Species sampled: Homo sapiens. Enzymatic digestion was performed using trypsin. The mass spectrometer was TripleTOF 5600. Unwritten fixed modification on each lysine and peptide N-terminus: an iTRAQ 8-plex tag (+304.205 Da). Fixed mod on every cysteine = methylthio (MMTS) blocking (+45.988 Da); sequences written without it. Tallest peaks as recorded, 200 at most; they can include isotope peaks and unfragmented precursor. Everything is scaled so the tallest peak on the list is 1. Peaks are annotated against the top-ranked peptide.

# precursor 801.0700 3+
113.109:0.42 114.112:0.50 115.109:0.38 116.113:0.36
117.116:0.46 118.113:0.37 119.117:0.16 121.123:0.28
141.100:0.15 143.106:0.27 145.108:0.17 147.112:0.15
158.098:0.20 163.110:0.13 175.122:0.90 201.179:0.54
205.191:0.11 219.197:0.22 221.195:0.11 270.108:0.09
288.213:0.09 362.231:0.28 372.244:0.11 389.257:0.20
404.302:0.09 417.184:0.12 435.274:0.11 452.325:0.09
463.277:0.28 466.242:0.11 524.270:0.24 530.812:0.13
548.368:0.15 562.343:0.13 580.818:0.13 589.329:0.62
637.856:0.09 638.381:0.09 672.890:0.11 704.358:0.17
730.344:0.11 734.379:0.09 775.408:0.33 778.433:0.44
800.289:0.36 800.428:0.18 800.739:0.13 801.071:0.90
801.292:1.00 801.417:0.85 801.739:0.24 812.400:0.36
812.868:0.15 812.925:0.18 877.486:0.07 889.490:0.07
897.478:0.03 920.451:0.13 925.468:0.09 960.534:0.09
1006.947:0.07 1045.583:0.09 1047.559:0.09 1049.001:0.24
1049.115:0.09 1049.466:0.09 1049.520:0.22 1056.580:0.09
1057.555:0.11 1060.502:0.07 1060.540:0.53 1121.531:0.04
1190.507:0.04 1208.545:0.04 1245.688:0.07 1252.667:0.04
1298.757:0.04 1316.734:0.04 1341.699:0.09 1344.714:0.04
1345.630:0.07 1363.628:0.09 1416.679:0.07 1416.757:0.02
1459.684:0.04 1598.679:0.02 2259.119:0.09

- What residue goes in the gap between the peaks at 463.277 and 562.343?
  Here the gap is 99.066, a match for valine (V) with its residue mass of 99.068.

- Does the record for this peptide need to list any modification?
  No.

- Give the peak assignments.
  175.12 y1 +R
389.26 y3 +TL
589.33 y5 +AE
704.36 y6 +D
775.41 y7 +A
1060.54 y9 +ER
812.40 y14(2+)
362.23 b1 +G
463.28 b2 +T
562.34 b3 +V
778.43 b5 +TD
1459.68 y13-17
730.34 y13-17(2+)
1049.00 b17-17(2+)
801.07 precursor(3+)
113.11 tag reporter
114.11 tag reporter
115.11 tag reporter
116.11 tag reporter
117.12 tag reporter
118.11 tag reporter
119.12 tag reporter

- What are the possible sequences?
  {"GTVTDFPGFDERADAETLR": "very high, 99%"}

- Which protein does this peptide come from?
  Annexin A5 (ANXA5, P08758), residues 7 to 25.

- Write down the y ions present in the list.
  y1, y3, y5, y6, y7, y9 and y14.